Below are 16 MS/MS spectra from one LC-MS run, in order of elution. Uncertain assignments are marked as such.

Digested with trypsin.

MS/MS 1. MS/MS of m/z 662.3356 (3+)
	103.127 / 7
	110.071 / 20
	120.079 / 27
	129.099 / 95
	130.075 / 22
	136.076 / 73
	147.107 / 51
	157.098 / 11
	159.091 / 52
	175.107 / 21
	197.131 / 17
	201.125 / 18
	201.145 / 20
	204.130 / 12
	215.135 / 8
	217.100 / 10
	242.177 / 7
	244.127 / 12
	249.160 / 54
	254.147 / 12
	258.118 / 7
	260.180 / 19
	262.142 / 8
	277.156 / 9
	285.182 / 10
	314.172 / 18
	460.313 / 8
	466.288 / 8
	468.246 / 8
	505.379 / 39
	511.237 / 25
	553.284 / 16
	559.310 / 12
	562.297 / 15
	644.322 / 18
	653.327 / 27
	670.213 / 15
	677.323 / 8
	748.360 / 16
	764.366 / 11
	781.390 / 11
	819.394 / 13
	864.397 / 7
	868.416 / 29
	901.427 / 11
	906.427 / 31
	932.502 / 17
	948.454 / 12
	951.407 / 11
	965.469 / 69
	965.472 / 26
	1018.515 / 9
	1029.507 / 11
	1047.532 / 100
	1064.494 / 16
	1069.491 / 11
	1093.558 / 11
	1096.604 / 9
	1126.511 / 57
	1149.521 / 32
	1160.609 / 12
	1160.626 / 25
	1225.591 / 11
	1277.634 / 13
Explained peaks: 136.076 [Y immonium]; 562.297 [y5]; 677.323 [y6]; 748.360 [y7]; 819.394 [y8]; 906.427 [y9]; 1069.491 [y10]; 1126.511 [y11]; 1225.591 [y12]
Proposed peptide: N(deam)YRKVPVGYSAADVSSNR as its M+1 isotope (high, 85%)
Modified residues: deamidation on N1 | Theoretical neutral mass: 1982.9810 Da

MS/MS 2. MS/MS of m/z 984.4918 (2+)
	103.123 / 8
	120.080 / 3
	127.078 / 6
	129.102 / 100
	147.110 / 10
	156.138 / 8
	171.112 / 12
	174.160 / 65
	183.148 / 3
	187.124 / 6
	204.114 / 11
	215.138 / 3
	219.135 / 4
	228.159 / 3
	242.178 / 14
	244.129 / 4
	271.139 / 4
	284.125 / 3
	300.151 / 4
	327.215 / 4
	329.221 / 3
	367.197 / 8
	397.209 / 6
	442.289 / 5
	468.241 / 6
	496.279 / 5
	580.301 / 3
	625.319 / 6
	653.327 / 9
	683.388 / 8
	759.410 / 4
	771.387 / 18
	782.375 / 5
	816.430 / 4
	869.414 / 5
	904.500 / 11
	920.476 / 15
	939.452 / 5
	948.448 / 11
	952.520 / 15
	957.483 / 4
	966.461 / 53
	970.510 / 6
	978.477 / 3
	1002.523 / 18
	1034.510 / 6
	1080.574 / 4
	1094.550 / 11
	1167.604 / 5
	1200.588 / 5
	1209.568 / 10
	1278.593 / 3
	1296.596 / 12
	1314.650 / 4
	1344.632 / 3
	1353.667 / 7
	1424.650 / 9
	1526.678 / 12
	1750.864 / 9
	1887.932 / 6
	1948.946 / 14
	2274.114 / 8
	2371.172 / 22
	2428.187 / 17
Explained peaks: 129.102 [y1-H2O]; 147.110 [y1]; 329.221 [b3]; 367.197 [y3]; 468.241 [y4]; 653.327 [y6]; 759.410 [b7]; 782.375 [y7]; 816.430 [b8]; 869.414 [y8]; 948.448 [y9-H2O]; 966.461 [y9]; 1002.523 [b9]; 1209.568 [y11]; 1278.593 [y12-H2O]; 1296.596 [y12]; 1526.678 [y14]
Proposed peptide: KVTITESGWPSQ(deam)GQTYGK (high, 85%); alternatively KVTITESGWPSQGQ(deam)TYGK (very low, 15%)
Modified residues: deamidation on Q12 | Theoretical neutral mass: 1966.9636 Da | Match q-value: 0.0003

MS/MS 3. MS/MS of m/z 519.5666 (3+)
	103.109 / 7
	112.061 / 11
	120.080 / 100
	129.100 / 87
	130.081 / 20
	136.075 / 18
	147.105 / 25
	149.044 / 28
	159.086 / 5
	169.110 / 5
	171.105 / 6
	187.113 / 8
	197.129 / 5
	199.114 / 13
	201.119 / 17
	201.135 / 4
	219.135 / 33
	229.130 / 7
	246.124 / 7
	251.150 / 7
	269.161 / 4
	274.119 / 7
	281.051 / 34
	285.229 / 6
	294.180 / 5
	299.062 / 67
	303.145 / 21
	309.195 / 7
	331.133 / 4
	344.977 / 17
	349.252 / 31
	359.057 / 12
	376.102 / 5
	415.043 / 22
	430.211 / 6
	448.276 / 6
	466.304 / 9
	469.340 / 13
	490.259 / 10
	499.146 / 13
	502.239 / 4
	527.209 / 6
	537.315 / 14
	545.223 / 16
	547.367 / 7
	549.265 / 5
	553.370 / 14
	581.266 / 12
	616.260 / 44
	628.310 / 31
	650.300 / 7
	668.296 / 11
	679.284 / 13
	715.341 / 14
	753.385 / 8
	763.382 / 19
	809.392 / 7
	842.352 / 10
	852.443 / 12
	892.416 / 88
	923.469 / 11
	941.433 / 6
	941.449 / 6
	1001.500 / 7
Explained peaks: 120.080 [F immonium]; 303.145 [y2]; 527.209 [b5-H2O]; 545.223 [b5]; 616.260 [b6]; 628.310 [y5]; 715.341 [y6]; 842.352 [b8]; 941.433 [y8]
Proposed peptide: KEGDDAPESPDIHF (high, 90%)
Modified residues: none | Theoretical neutral mass: 1555.6791 Da | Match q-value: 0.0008

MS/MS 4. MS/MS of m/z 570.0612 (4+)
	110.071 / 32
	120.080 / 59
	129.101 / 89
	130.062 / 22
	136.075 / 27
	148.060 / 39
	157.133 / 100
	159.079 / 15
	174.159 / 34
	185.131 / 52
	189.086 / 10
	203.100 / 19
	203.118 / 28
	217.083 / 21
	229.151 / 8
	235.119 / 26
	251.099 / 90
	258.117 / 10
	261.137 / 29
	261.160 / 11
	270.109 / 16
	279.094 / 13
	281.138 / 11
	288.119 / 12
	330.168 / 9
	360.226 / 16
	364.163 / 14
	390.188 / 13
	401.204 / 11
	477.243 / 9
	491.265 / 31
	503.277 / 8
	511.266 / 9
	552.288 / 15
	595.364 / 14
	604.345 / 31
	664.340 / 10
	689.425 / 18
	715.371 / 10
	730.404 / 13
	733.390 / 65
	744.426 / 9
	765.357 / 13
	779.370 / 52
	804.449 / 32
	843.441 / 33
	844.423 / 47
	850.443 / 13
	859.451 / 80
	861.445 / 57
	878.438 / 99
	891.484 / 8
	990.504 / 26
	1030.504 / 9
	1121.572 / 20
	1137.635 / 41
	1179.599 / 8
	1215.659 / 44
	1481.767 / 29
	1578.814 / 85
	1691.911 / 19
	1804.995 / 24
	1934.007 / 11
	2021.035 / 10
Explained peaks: 110.071 [H immonium]; 129.101 [y1-H2O]; 157.133 [a2]; 185.131 [b2]; 270.109 [int(ASE-H2O)]; 288.119 [int(ASE)]; 330.168 [int(SEI)]; 364.163 [int(PHE)]; 401.204 [int(LASE)]; 664.340 [y12-NH3^2]; 689.425 [y6]; 804.449 [y7]; 1215.659 [y11]; 1481.767 [y13]; 1578.814 [y14]; 1691.911 [y15]; 1804.995 [y16]; 1934.007 [y17]; 2021.035 [y18]
Proposed peptide: ALASEILPHEPTNVDAETLKK as its M+1 isotope (very high, 99%)
Modified residues: none | Theoretical neutral mass: 2275.2060 Da | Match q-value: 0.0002

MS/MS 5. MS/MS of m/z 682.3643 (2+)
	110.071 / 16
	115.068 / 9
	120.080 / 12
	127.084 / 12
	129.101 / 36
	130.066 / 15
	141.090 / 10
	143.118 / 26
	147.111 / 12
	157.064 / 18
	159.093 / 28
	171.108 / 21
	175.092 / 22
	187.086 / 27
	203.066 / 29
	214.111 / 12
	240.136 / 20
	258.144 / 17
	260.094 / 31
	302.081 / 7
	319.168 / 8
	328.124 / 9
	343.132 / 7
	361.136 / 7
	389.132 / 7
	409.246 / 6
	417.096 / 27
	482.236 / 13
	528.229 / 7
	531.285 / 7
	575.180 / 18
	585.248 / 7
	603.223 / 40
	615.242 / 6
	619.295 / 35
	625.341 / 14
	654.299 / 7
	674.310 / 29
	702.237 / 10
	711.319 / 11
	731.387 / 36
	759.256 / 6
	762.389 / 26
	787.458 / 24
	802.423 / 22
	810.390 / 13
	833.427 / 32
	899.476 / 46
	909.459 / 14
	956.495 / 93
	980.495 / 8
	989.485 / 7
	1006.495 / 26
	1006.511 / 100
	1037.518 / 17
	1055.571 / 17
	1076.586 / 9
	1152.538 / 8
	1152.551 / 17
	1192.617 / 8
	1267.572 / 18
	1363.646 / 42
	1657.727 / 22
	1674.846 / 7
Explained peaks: 110.071 [H immonium]; 120.080 [F immonium]; 143.118 [a2]; 240.136 [b3-H2O]; 258.144 [b3]; 762.389 [y6]; 909.459 [y7]; 989.485 [y8-NH3]; 1006.511 [y8]; 1192.617 [y10]
Proposed peptide: GISVPFHSSYLR as its M+1 isotope (very high, 99%)
Modified residues: none | Theoretical neutral mass: 1361.7092 Da | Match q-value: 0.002

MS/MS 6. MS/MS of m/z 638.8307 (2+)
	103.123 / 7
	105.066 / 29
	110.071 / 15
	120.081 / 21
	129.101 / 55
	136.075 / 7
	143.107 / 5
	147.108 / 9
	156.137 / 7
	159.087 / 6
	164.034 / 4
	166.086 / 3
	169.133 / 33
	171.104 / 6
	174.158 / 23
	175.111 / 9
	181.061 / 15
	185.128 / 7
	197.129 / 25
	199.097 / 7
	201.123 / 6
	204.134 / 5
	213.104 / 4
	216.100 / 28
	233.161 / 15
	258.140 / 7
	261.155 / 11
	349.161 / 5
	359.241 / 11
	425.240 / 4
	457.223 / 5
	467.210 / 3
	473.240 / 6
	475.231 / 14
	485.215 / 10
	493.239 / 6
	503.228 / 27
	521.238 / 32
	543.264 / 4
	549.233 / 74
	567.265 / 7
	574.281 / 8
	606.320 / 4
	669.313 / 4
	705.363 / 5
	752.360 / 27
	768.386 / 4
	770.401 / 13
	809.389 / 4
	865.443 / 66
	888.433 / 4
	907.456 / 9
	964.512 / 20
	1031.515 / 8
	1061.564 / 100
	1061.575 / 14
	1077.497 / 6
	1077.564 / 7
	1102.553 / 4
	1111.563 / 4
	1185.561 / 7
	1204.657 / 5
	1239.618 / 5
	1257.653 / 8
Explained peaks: nothing assigned
Proposed peptide: unknown

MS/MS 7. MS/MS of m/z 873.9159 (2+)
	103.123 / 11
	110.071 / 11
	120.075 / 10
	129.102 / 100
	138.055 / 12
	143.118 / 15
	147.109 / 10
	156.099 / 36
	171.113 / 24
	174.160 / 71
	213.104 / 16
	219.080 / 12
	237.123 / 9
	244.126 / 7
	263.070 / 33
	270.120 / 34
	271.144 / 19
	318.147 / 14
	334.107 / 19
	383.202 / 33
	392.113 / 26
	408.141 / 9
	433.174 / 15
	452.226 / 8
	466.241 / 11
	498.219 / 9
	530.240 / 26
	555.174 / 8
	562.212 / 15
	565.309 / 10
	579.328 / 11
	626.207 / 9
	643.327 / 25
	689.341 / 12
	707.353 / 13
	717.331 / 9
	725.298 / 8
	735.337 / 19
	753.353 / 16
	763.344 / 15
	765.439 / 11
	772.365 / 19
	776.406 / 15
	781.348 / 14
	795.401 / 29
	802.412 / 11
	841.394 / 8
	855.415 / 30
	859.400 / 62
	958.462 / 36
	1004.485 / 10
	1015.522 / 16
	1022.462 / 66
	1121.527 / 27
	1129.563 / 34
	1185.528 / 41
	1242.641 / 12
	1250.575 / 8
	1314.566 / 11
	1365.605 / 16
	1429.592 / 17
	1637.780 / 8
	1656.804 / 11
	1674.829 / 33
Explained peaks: 452.226 [y3]; 565.309 [y4]; 772.365 [y13-H2O^2]; 1015.522 [y8]; 1129.563 [y9]; 1242.641 [y10]
Proposed peptide: NAGDM(ox)INSYSILYNR (moderate, 80%)

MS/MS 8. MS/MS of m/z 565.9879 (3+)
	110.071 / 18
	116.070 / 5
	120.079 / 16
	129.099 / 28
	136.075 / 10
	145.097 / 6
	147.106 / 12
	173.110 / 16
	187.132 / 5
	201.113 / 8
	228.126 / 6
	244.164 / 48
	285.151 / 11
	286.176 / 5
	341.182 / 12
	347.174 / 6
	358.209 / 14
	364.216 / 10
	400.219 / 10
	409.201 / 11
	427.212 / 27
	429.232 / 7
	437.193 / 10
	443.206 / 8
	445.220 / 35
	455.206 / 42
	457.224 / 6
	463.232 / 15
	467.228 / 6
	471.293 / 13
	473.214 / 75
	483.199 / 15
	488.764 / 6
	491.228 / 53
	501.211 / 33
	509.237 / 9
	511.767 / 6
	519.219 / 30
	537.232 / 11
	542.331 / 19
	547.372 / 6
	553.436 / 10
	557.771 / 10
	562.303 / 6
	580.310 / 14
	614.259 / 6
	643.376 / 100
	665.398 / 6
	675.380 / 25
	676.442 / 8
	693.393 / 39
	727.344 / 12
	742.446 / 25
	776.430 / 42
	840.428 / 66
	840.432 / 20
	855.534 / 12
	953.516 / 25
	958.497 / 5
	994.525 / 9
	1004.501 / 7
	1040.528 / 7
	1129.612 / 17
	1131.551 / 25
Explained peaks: 110.071 [H immonium]; 244.164 [y2]; 286.176 [int(TAL)]; 341.182 [y3-NH3]; 358.209 [y3]; 400.219 [int(TALN)]; 467.228 [int(LHES)]; 471.293 [y4]; 542.331 [y5]; 562.303 [b5-H2O]; 580.310 [b5]; 643.376 [y6]; 665.398 [a6]; 675.380 [b6-H2O]; 693.393 [b6]; 742.446 [y7]; 776.430 [b7-CH4SO]; 840.428 [b7]; 855.534 [y8]; 953.516 [b8]
Proposed peptide: LLHESLM(ox)LVTALNPK as its M+1 isotope (very high, 99%)
Modified residues: oxidation on M7 | Theoretical neutral mass: 1693.9437 Da | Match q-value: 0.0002

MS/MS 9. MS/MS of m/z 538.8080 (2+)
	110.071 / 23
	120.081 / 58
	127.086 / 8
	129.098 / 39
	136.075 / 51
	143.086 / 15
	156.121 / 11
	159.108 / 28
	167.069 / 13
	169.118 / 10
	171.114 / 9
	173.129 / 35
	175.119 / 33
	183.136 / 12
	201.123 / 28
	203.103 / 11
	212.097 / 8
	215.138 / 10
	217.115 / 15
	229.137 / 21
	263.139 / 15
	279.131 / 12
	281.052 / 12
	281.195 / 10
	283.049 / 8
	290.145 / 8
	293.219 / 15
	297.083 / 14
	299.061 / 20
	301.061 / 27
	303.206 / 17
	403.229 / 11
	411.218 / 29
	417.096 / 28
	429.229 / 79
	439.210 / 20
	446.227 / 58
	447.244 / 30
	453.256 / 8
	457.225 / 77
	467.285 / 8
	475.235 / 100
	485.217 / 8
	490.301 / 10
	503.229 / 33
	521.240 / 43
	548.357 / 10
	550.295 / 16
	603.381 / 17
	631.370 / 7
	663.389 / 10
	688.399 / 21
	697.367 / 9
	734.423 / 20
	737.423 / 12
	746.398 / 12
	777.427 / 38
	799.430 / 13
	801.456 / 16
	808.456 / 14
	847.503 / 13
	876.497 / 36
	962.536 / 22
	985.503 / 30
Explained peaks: 120.081 [F immonium]; 173.129 [a2]; 175.119 [y1]; 201.123 [b2]; 290.145 [y2]; 403.229 [y3]; 550.295 [y4]; 663.389 [y5]; 734.423 [y6]; 876.497 [y8]
Proposed peptide: SIAAALFLDR (high, 95%)
Modified residues: none | Theoretical neutral mass: 1075.6026 Da | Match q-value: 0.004

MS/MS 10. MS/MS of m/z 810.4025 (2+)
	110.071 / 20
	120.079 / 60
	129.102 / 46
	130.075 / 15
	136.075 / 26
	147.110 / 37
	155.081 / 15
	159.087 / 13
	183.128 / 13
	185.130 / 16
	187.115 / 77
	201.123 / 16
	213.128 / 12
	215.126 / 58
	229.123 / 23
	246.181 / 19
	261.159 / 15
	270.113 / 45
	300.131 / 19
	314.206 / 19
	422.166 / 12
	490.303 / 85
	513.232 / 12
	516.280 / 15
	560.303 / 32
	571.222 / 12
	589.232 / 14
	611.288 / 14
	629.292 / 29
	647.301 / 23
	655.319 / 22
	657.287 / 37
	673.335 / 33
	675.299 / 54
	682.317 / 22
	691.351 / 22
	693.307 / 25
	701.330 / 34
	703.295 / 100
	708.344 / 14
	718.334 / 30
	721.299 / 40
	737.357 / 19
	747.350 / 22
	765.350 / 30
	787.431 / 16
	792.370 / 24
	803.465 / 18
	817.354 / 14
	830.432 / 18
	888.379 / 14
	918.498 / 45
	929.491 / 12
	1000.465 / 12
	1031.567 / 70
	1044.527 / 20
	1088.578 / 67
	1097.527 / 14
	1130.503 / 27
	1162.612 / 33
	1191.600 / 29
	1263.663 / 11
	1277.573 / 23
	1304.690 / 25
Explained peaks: 120.079 [F immonium]; 129.102 [y1-H2O]; 155.081 [b2]; 246.181 [y2]; 270.113 [b3]; 490.303 [y4]; 571.222 [b6-H2O]; 589.232 [b6]; 803.465 [y7]; 817.354 [b8]; 888.379 [b9]; 918.498 [y8]; 1031.567 [y9]; 1130.503 [b11]; 1162.612 [y10]; 1263.663 [y11]
Proposed peptide: PGDSTMIDALEPFVK (very high, 99%)
Modified residues: none | Theoretical neutral mass: 1618.7913 Da | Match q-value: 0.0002

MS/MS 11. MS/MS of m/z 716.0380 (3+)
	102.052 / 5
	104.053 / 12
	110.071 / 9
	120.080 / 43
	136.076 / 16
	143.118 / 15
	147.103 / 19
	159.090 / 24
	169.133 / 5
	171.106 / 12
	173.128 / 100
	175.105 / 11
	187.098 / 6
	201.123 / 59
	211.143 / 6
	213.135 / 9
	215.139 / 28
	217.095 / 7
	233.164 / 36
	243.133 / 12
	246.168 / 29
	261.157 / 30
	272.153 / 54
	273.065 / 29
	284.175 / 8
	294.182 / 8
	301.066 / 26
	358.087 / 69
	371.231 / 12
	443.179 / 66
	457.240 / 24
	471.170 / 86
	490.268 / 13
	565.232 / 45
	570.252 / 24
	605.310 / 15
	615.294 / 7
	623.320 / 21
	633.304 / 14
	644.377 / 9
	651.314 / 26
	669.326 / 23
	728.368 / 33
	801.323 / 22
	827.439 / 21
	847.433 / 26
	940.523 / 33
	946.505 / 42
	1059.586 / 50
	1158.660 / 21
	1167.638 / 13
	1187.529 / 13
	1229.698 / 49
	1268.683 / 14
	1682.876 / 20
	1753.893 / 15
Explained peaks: 104.053 [M immonium]; 110.071 [H immonium]; 120.080 [F immonium]; 233.164 [a2]; 261.157 [b2]; 490.268 [y4]; 728.368 [y6]; 827.439 [y7]; 940.523 [y8]; 1167.638 [y10]; 1268.683 [y11]; 1682.876 [y15]; 1753.893 [y16]
Proposed peptide: FLMAN(deam)GELTNILVHTDVTR as its M+1 isotope (high, 85%)
Modified residues: deamidation on N5 | Theoretical neutral mass: 2144.0936 Da

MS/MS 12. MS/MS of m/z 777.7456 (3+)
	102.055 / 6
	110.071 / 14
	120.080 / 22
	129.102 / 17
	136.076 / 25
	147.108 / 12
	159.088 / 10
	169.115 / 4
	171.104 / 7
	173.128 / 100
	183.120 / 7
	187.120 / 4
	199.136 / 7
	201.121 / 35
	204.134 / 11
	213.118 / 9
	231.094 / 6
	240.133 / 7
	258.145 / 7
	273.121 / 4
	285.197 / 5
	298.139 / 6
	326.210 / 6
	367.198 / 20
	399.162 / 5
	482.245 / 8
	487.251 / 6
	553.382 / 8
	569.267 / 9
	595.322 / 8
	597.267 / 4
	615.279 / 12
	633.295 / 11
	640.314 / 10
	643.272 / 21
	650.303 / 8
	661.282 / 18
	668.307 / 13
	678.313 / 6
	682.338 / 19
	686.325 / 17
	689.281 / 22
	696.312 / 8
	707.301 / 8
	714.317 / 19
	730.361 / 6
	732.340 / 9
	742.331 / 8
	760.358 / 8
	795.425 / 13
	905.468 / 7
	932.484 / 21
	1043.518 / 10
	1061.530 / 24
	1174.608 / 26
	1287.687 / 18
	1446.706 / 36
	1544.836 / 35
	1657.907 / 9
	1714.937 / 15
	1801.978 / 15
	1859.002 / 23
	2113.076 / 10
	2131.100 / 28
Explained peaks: 102.055 [E immonium]; 110.071 [H immonium]; 129.102 [y1-H2O]; 136.076 [Y immonium]; 173.128 [a2]; 201.121 [b2]; 204.134 [y2]; 240.133 [b3-H2O]; 258.145 [b3]; 273.121 [int(GGGT)]; 367.198 [y3]; 682.338 [y6]; 795.425 [y7]; 932.484 [y8]; 1043.518 [y9-H2O]; 1061.530 [y9]; 1174.608 [y10]; 1287.687 [y11]; 1544.836 [y14]; 1657.907 [y15]; 1714.937 [y16]; 1801.978 [y17]; 1859.002 [y18]; 2113.076 [y22-H2O]; 2131.100 [y22]
Proposed peptide: SLGGGTGSGLGSLLLEHLSLDYGK (very high, 99%)
Modified residues: none | Theoretical neutral mass: 2330.2118 Da | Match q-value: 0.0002

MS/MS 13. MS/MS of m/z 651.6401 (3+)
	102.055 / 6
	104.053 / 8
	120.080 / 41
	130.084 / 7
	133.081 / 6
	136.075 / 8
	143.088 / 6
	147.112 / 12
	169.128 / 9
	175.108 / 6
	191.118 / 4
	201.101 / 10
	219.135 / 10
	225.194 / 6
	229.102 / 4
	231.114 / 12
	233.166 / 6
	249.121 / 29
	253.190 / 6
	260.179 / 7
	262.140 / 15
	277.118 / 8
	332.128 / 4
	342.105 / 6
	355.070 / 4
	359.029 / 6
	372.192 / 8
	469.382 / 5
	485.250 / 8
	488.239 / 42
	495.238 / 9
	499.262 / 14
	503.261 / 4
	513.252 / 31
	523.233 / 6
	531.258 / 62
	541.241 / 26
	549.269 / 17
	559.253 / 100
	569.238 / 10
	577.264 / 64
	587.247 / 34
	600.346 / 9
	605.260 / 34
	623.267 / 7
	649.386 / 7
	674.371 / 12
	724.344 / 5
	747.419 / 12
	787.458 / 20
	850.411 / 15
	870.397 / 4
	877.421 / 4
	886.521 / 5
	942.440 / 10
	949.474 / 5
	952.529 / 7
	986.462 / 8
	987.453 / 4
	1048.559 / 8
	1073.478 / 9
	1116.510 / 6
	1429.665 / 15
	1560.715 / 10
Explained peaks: 102.055 [a1]; 104.053 [M immonium]; 120.080 [F immonium]; 130.084 [y1-NH3]; 147.112 [y1]; 249.121 [a2]; 262.140 [y2]; 277.118 [b2]; 332.128 [int(MAE)]; 372.192 [b3-H2O]; 850.411 [y7]; 987.453 [y8]; 1116.510 [y9]; 1429.665 [y12]; 1560.715 [y13]
Proposed peptide: EFLMAEIEHFVDP(ox)NDK as its M+3 isotope (very low, 30%)

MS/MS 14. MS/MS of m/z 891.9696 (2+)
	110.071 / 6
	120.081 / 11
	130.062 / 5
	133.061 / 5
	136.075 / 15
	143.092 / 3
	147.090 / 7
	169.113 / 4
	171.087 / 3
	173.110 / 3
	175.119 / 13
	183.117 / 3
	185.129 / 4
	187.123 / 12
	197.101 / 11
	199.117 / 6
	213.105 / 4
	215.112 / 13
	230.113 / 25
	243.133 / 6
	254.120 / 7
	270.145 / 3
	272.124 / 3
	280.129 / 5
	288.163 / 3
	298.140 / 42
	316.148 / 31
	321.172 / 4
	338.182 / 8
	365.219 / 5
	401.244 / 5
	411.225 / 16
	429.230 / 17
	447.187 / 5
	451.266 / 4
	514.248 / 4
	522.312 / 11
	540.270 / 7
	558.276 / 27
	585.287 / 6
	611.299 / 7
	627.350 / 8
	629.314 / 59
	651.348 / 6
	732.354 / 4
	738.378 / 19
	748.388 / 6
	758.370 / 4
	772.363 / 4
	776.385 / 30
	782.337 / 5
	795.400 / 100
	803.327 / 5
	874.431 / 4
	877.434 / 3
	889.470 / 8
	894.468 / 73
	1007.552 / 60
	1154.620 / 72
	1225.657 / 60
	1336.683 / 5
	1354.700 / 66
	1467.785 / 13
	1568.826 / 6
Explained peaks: 120.081 [F immonium]; 136.075 [Y immonium]; 175.119 [y1]; 185.129 [int(AL)]; 243.133 [int(IE)]; 298.140 [b3-H2O]; 316.148 [b3]; 338.182 [y2]; 411.225 [b4-H2O]; 429.230 [b4]; 451.266 [y3]; 540.270 [b5-H2O]; 558.276 [b5]; 611.299 [b6-H2O]; 629.314 [b6]; 651.348 [y5]; 738.378 [y6]; 748.388 [a7]; 758.370 [b7-H2O]; 776.385 [b7]; 795.400 [y7]; 877.434 [y8-NH3]; 889.470 [b8]; 894.468 [y8]; 1007.552 [y9]; 1154.620 [y10]; 1225.657 [y11]; 1336.683 [y12-H2O]; 1354.700 [y12]; 1467.785 [y13]; 1568.826 [y14]
Proposed peptide: (+26)-TSTIEAFLVGSEALYR (high, 85%)
Modified residues: an acetaldehyde adduct on the N-terminus | Theoretical neutral mass: 1781.9200 Da | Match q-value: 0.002

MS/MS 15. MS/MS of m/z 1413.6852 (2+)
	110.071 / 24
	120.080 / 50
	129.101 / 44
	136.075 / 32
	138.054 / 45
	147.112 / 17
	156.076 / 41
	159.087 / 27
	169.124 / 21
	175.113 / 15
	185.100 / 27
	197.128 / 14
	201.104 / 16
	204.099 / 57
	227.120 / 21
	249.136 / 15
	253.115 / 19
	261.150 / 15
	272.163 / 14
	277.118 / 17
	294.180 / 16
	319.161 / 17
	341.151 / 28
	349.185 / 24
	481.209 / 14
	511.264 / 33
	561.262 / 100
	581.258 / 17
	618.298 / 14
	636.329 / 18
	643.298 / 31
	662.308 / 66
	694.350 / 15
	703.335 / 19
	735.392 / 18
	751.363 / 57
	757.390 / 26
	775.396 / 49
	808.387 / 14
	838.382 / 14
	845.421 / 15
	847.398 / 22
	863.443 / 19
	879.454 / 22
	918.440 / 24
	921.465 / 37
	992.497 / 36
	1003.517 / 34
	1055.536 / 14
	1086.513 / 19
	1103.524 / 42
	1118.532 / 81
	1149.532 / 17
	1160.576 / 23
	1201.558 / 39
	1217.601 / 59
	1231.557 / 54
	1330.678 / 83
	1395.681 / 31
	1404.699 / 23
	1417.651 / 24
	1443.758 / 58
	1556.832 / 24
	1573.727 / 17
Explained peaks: 120.080 [F immonium]; 277.118 [b2]; 349.185 [y3]; 481.209 [b4]; 561.262 [y5]; 662.308 [y6]; 757.390 [y7-H2O]; 775.396 [y7]; 1003.517 [y9]; 1118.532 [y10]; 1217.601 [y11]; 1330.678 [y12]; 1404.699 [precursor-H2O^2]; 1443.758 [y13]; 1556.832 [y14]
Proposed peptide: FEFGIDESTN(deam)EIILVDEVLTPDSSR (low, 50%); alternatively FEFGIDESTNEIILVDEVLTPDSSR as its M+1 isotope (low, 40%)

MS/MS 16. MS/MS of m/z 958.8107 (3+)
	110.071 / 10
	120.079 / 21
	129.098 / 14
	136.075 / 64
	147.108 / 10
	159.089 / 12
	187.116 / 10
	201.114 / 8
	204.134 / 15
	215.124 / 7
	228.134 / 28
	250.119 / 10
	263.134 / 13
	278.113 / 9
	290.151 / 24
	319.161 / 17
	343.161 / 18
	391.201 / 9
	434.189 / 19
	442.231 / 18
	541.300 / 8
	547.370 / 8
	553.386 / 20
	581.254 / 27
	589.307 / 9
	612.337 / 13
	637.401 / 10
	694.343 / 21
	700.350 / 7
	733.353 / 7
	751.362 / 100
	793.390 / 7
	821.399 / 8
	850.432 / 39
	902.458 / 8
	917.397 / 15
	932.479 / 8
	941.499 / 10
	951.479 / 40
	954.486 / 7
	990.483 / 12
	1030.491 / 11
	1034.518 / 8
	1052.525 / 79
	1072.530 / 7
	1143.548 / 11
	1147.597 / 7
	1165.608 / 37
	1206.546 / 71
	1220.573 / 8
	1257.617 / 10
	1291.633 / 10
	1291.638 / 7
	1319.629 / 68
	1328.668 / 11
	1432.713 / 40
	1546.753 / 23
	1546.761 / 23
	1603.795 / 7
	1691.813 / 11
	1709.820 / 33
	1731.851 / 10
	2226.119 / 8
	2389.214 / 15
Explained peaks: 110.071 [H immonium]; 120.079 [F immonium]; 136.075 [Y immonium]; 159.089 [W immonium]; 204.134 [y2]; 228.134 [int(LN)]; 250.119 [int(NY-CO)]; 278.113 [int(NY)]; 290.151 [b2]; 319.161 [y3]; 391.201 [int(W(kyn)LS)]; 434.189 [y4]; 581.254 [y5]; 694.343 [y6]; 733.353 [y7-H2O]; 751.362 [y7]; 850.432 [y8]; 951.479 [y9]; 1034.518 [y10-H2O]; 1052.525 [y10]; 1147.597 [b20^2]; 1165.608 [y11]; 1206.546 [b10]; 1291.633 [a11]; 1319.629 [b11]; 1328.668 [y12]; 1432.713 [b12]; 1546.753 [b13]; 1691.813 [b14-H2O]; 1709.820 [b14]
Proposed peptide: VW(kyn)LSFTHDTDILNYLTTVGLFDDGK (high, 90%)
Modified residues: oxidation to kynurenine on W2 | Theoretical neutral mass: 2873.4123 Da | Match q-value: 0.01